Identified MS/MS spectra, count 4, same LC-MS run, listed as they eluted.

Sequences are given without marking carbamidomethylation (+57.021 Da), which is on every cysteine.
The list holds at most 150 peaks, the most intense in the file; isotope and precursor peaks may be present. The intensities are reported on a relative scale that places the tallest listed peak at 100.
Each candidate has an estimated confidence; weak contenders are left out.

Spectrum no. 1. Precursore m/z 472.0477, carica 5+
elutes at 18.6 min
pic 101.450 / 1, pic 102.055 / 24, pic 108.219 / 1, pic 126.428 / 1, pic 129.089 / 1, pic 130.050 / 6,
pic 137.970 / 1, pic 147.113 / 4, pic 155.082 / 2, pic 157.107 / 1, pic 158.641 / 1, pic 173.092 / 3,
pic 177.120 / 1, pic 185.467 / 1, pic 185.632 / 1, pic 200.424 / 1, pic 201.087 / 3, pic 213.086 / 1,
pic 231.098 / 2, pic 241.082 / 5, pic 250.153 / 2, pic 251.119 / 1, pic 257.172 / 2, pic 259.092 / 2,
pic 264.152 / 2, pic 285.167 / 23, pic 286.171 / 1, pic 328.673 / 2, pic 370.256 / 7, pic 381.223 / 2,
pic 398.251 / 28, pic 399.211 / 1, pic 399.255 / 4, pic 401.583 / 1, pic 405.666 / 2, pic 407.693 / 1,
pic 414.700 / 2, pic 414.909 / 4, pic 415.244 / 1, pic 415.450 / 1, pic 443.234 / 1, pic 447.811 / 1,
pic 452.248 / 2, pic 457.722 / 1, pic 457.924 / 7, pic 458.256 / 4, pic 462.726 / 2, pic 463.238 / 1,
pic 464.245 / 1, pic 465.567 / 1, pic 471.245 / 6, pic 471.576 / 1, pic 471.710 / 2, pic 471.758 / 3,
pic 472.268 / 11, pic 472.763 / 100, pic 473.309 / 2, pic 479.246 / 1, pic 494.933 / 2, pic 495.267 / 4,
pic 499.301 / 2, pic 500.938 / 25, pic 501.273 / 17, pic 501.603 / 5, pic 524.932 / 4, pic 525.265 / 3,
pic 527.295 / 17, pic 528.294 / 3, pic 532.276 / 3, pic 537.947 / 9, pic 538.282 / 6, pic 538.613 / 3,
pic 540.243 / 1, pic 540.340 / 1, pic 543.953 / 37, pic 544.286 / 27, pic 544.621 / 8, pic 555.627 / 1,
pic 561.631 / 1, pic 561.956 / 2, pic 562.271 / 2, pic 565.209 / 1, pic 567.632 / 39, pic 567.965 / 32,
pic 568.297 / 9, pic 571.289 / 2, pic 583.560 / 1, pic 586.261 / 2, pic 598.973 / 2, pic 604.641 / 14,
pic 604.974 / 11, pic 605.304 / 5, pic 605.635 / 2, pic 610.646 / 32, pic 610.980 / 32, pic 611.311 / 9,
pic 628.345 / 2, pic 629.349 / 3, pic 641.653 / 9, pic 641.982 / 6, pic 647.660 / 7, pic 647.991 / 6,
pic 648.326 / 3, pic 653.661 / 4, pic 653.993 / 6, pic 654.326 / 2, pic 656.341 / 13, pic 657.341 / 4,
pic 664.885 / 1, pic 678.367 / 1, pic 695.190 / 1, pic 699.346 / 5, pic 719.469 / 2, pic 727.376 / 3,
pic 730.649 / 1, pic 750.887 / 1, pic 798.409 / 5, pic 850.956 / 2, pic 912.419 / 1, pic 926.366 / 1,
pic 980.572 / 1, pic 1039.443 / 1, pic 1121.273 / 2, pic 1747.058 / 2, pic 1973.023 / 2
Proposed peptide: RQLEEAEEESQRINANRRK
Confidence: 99%
Also possible: none
Theoretical neutral mass: 2355.2003 Da
Bond coverage: 9 of 18
Annotated peaks:
mz,ion
567.63,y14^3
543.95,y13^3
567.97,y14^3 isotope
610.65,y15^3
610.98,y15^3 isotope
398.25,b3
544.29,y13^3 isotope
500.94,y12^3
102.06,imm. E
285.17,b2
527.30,b4
501.27,y12^3 isotope
656.34,b5
568.30,y14^3 2nd isotope
611.31,y15^3 2nd isotope
544.62,y13^3 2nd isotope
370.26,a3
457.92,y11^3
653.99,y16^3 isotope
241.08,EE-H2O internal
501.60,y12^3 2nd isotope
399.26,b3 isotope
147.11,y1
458.26,y11^3 isotope
657.34,b5 isotope
414.91,y10^3
653.66,y16^3
528.29,b4 isotope
201.09,EA internal
173.09,EA-CO internal
727.38,b6
499.30,a4
654.33,y16^3 2nd isotope
381.22,b3-NH3
264.15,b4^2
259.09,EE internal
231.10,EE-CO internal
628.35,a5
257.17,a2
328.67,b5^2
286.17,b2 isotope
415.24,y10^3 isotope

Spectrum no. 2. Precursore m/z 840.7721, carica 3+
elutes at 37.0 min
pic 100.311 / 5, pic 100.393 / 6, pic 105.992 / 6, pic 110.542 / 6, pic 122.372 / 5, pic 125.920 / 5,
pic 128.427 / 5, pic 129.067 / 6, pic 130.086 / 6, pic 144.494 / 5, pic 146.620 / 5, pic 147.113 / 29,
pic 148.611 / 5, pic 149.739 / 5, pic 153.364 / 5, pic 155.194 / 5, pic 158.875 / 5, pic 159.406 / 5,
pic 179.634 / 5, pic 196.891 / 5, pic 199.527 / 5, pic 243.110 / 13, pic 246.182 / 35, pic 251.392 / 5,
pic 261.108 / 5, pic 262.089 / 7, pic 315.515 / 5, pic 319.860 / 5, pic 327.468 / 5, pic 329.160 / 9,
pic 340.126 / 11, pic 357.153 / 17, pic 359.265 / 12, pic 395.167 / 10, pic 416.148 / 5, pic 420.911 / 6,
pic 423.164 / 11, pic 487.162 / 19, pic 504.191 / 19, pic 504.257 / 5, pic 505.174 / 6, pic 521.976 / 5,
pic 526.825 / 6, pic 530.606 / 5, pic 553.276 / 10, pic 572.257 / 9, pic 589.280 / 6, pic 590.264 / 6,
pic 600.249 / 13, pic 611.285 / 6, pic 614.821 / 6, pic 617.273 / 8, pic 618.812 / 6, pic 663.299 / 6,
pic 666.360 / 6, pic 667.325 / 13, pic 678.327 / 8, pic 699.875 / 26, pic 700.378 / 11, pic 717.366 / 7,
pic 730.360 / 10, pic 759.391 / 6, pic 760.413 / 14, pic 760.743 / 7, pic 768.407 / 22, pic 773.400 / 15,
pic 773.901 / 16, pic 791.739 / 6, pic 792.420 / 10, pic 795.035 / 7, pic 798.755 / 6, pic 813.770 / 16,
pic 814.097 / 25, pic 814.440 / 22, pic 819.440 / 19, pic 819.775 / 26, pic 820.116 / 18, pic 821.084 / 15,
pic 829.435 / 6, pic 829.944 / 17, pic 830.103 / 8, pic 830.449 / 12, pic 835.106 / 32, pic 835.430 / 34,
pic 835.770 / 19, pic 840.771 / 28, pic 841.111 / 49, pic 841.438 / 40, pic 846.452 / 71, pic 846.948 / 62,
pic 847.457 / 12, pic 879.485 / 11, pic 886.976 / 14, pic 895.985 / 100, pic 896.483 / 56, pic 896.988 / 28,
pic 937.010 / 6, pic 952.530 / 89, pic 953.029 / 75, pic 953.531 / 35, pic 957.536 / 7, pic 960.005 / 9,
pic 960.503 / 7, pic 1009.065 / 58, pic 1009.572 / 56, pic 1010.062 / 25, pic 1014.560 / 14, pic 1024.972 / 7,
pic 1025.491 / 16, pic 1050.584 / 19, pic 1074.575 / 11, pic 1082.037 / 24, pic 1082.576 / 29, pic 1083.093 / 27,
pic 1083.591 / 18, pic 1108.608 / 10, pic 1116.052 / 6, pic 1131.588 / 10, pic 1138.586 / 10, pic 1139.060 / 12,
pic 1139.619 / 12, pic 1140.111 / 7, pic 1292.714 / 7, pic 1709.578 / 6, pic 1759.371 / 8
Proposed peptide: AGNNM(+15.99)LLVGVHGPRTPCEEILVK
Confidence: 99%
Also possible: none
Theoretical neutral mass: 2519.2988 Da
Bond coverage: 12 of 22
Annotated peaks:
mz,ion
895.99,y16^2
952.53,y17^2
953.03,y17^2 isotope
846.45,y15^2
846.95,y15^2 isotope
1009.07,y18^2
896.48,y16^2 isotope
1009.57,y18^2 isotope
841.11,precursor^3 isotope
953.53,y17^2 2nd isotope
246.18,y2
835.11,precursor-NH3^3
1082.58,y19^2
147.11,y1
896.99,y16^2 2nd isotope
840.77,precursor^3
819.78,precursor-CH4SO^3 isotope
699.88,y12^2
768.41,y13^2
819.44,precursor-CH4SO^3
504.19,b5
1050.58,y19-CH4SO^2
487.16,b5-NH3
820.12,precursor-CH4SO^3 2nd isotope
357.15,b4
886.98,y16-H2O^2
243.11,b3
600.25,b6-NH3
359.27,y3
847.46,y15^2 2nd isotope
1139.62,y20^2
340.13,b4-NH3
700.38,y12^2 isotope
730.36,b7
553.28,b11-NH3^2
329.16,a4
617.27,b6
1140.11,y20^2 isotope
262.09,NM(+15.99) internal
829.44,b8
130.09,y1-NH3
589.28,a6
666.36,b7-CH4SO
759.39,y13-H2O^2
129.07,b2

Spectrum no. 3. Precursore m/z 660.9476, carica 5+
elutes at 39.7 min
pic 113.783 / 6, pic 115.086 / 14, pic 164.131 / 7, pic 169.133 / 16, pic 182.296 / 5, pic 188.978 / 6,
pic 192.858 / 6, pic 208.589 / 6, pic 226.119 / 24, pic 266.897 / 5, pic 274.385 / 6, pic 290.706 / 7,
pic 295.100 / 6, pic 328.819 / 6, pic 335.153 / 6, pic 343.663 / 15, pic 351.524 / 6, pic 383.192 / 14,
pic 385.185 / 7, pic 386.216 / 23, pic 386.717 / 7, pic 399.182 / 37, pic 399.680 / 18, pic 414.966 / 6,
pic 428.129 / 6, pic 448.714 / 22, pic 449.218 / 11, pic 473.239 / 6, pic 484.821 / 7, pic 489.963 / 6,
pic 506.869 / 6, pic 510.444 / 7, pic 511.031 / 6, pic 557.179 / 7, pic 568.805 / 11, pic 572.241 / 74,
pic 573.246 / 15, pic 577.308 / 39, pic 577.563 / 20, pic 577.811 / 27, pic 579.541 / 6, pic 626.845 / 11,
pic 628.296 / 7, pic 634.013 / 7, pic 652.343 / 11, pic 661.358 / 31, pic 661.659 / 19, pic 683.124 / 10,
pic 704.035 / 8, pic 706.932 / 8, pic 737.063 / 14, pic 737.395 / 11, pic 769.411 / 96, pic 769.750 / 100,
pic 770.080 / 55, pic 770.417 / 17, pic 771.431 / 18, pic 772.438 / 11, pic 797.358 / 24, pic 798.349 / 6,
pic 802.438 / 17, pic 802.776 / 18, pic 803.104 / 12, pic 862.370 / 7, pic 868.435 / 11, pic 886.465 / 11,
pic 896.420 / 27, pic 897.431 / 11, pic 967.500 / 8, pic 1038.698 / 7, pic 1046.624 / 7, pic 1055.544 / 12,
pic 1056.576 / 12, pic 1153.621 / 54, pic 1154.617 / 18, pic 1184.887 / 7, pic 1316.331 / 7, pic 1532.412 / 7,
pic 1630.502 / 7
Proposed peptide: DRDGQPQVVPVEGSLREVSVPGLDPAHRYK
Confidence: 90%
Also possible: none
Theoretical neutral mass: 3299.7011 Da
Bond coverage: 12 of 29
Annotated peaks:
mz,ion
769.75,y21^3 isotope
769.41,y21^3
572.24,b5
770.08,y21^3 2nd isotope
1153.62,y10
577.31,y10^2
399.18,b7^2
577.81,y10^2 isotope
896.42,b8
797.36,b7
226.12,QP internal
386.22,y6^2
448.71,b8^2
1154.62,y10 isotope
399.68,b7^2 isotope
771.43,y6
802.78,y22^3 isotope
770.42,y21^3 3rd isotope
802.44,y22^3
573.25,b5 isotope
737.06,y20^3
383.19,PVEG internal
1056.58,y9
1055.54,y19^2
803.10,y22^3 2nd isotope
897.43,b8 isotope
626.85,y11^2
886.47,y7
868.44,y7-H2O
772.44,y6 isotope
568.81,y10-NH3^2
737.40,y20^3 isotope
449.22,b8^2 isotope
704.04,y19^3
386.72,y6^2 isotope
335.15,b6^2

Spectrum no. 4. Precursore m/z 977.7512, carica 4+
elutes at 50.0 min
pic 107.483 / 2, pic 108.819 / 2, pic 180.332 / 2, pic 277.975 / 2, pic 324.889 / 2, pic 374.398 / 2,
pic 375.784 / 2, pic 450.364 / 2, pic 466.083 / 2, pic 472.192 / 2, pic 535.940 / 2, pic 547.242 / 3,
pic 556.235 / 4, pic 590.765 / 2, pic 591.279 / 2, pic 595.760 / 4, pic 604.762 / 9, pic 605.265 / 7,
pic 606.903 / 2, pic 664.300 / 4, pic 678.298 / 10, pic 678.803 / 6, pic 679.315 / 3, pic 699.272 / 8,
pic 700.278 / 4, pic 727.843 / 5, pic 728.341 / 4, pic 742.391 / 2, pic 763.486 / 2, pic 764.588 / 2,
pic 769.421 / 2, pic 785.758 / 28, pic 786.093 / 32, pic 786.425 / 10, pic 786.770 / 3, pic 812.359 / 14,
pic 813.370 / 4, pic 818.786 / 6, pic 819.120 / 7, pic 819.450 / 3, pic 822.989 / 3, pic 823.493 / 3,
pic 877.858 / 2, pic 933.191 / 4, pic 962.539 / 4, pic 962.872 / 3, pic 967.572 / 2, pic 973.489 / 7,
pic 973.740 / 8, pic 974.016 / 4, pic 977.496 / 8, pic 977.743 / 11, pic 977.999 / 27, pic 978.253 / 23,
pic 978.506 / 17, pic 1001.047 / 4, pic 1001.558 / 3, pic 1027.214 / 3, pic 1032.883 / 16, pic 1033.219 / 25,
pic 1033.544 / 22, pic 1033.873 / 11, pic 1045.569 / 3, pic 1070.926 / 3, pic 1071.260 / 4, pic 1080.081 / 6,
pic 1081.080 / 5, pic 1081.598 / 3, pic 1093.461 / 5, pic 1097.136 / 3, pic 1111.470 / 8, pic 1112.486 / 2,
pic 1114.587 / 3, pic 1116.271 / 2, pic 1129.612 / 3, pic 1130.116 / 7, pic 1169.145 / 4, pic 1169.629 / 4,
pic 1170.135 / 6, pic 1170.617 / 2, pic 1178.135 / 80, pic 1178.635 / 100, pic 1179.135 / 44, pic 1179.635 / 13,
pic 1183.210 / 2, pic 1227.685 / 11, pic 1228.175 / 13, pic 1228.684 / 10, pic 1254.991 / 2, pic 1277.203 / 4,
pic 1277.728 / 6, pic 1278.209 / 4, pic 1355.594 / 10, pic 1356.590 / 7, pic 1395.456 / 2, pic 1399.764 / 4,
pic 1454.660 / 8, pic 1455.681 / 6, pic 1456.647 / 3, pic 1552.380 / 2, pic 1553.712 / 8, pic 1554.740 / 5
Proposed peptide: (+42.01)-FNEEHIPDSPFVVPVASPSGDARRLTVSSLQESGLK
Confidence: 90%
Also possible: none
Theoretical neutral mass: 3906.9752 Da
Bond coverage: 12 of 35
Annotated peaks:
mz,ion
1178.64,y23^2 isotope
1178.14,y23^2
1179.14,y23^2 2nd isotope
786.09,y23^3 isotope
785.76,y23^3
1033.22,y30^3 isotope
1032.88,y30^3
812.36,b6
1179.64,y23^2 3rd isotope
1227.69,y24^2
678.30,b11^2
786.43,y23^3 2nd isotope
1355.59,b11
604.76,b10^2
1454.66,b12
699.27,b5
1111.47,b9
973.74,precursor-NH3^4 isotope
1553.71,b13
819.12,y24^3 isotope
1356.59,b11 isotope
973.49,precursor-NH3^4
605.27,b10^2 isotope
1130.12,y22^2 isotope
1170.14,y23-NH3^2 isotope
678.80,b11^2 isotope
818.79,y24^3
1080.08,y21^2
1093.46,b9-H2O
727.84,b12^2
728.34,b12^2 isotope
595.76,b10-H2O^2
700.28,b5 isotope
1001.05,y19^2
556.24,b9^2
1277.20,y25^2
1399.76,y13-H2O
1169.15,y23-H2O^2
933.19,y27^3
1169.63,y23-NH3^2
547.24,b9-H2O^2
1129.61,y22^2
819.45,y24^3 2nd isotope
822.99,y15^2
823.49,y15^2 isotope
1116.27,y32^3

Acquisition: The sample analysed here came from Homo sapiens. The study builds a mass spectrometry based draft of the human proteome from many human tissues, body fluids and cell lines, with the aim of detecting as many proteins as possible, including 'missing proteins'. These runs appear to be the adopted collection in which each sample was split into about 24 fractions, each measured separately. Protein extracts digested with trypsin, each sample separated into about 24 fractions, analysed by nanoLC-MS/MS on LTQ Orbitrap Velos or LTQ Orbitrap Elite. The proteins were cleaved with trypsin. The technique used to fragment the peptides was HCD.